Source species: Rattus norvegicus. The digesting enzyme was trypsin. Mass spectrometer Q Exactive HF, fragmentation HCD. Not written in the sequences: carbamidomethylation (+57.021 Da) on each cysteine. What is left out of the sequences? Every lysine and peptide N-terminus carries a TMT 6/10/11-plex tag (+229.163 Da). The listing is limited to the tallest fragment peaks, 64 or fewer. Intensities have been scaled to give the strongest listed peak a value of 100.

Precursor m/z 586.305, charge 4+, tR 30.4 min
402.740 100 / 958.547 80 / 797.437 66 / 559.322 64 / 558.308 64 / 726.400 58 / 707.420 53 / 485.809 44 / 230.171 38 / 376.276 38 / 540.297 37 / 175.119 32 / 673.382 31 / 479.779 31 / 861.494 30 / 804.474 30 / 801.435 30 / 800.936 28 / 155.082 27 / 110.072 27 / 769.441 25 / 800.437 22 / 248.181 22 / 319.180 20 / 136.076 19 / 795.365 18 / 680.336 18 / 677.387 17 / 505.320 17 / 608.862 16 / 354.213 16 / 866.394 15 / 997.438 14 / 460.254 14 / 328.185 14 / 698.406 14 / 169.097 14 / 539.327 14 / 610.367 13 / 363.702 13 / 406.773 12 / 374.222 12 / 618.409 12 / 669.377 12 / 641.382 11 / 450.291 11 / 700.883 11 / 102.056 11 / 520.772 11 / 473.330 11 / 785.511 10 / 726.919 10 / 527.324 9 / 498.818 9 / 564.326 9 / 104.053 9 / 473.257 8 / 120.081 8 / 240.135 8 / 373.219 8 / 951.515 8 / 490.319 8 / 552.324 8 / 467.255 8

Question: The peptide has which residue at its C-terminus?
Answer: R = arginine.

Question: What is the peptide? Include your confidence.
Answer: SKPGAAM[Oxidation]VEMADGYAVDR (very high, 99%)

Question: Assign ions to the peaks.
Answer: 175.119 (y1) | 460.254 (y4) | 680.336 (y6) | 795.365 (y7) | 866.394 (y8) | 997.438 (y9) | 450.291 (b5^2+) | 485.809 (b6^2+) | 559.322 (b7^2+) | 608.862 (b8^2+) | 673.382 (b9^2+) | 102.056 (imm E) | 104.053 (imm M) | 136.076 (imm Y) | 230.171 (tag ion)

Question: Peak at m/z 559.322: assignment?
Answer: The peak at m/z 559.322 is b7^2+: the first 7 residues (SKPGAAM), charge 2+.

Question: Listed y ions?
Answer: y1, y4, y6, y7, y8 and y9.